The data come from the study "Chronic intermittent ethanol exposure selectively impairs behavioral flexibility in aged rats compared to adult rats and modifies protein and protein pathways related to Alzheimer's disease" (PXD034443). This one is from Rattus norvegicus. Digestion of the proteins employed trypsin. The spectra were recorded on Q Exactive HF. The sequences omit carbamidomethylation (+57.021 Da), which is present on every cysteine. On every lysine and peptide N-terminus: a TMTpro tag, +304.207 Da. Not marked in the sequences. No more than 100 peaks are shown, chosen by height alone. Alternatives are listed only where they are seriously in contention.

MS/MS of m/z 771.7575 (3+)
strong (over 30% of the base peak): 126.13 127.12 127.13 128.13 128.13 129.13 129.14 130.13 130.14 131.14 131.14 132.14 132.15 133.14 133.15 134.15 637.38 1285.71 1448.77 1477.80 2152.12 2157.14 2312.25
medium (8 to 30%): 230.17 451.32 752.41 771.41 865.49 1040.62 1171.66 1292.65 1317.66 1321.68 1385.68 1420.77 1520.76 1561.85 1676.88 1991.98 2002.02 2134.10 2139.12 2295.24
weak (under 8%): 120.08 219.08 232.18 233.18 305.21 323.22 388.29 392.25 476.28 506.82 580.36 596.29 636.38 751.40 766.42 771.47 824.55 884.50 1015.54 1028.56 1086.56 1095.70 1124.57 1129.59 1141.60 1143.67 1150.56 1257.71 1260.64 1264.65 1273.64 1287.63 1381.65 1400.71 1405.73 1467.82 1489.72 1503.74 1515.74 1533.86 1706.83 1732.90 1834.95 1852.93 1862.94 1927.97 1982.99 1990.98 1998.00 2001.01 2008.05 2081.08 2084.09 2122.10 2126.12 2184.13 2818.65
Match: SKSEMNYIDGEK
Conf.: almost certain
PTMs: only the fixed ones
Elemental formula: C82[13C]21H168N18[15N]6O32S
Calculated monoisotopic mass: 2312.2504 Da
Error: +0.1 ppm
Explained intensity: 66%
Cleavages seen: 10 of 11
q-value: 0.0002
Explained peaks: y1+ +K (451.32), y2+ +E (580.36), y3+ +G (637.38), y4+ +D (752.41), y5+ +I (865.49), y6+ +Y (1028.56), y8+ +MN (1273.64), y10+ +SE (1489.72), b1+ +S (392.25), b2+ +K (824.55), b4+ +SE (1040.62), b5+ +M (1171.66), b6+ +N (1285.71), b7+ +Y (1448.77), b8+ +I (1561.85), b9+ +D (1676.88), b11+ +GE (1862.94), a5+ (1143.67), a6+ (1257.71), a7+ (1420.77), a8+ (1533.86), a11+ (1834.95), whole tag (305.21), reporter ion (126.13), reporter ion (127.12), reporter ion (127.13), reporter ion (128.13), reporter ion (128.13), reporter ion (129.13), reporter ion (129.14), reporter ion (130.13), reporter ion (130.14), reporter ion (131.14), reporter ion (131.14), reporter ion (132.14), reporter ion (132.15), reporter ion (133.14), reporter ion (133.15), reporter ion (134.15)